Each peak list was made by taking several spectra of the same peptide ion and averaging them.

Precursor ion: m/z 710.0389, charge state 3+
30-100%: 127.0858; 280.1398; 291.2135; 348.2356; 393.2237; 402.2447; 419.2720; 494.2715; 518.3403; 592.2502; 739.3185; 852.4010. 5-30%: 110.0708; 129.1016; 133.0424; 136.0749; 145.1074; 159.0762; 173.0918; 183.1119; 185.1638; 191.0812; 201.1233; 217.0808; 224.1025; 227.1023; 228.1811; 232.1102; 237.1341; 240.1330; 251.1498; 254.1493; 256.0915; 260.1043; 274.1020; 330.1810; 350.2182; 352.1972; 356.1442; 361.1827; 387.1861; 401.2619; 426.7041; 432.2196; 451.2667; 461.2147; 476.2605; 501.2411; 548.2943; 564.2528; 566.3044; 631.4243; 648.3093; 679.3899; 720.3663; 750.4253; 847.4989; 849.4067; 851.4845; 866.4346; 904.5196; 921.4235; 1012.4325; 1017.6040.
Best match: [+144.1021]-TDAC[+57.0215]FIC[+57.0215]VIGSELVQK[+144.1021]
Est. probability: 99%
Other contenders: -
PTMs: an iTRAQ 4-plex tag on the N-terminus, carbamidomethylation on C4, carbamidomethylation on C7 and an iTRAQ 4-plex tag on K16
Calculated monoisotopic mass: 2127.0948 Da
Explained intensity: 44%
Cleavages seen: 13 of 15
Marked peaks:
* 133.04 = imm. C(cam)
* 145.11 = whole tag
* 256.09 = internal-GSE-H2O
* 274.10 = internal-GSE
* 291.21 = y1
* 361.18 = b2
* 387.19 = internal-IGSE
* 401.26 = y2-H2O
* 402.24 = y2-NH3
* 419.27 = y2
* 432.22 = b3
* 518.34 = y3
* 564.25 = a4
* 566.30 = y13+++
* 592.25 = b4
* 631.42 = y4
* 739.32 = b5
* 847.50 = y6
* 852.40 = b6
* 904.52 = y7
* 1012.43 = b7
* 1017.60 = y8

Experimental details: This sample is of Plasmodium falciparum origin. The fragments were produced by HCD.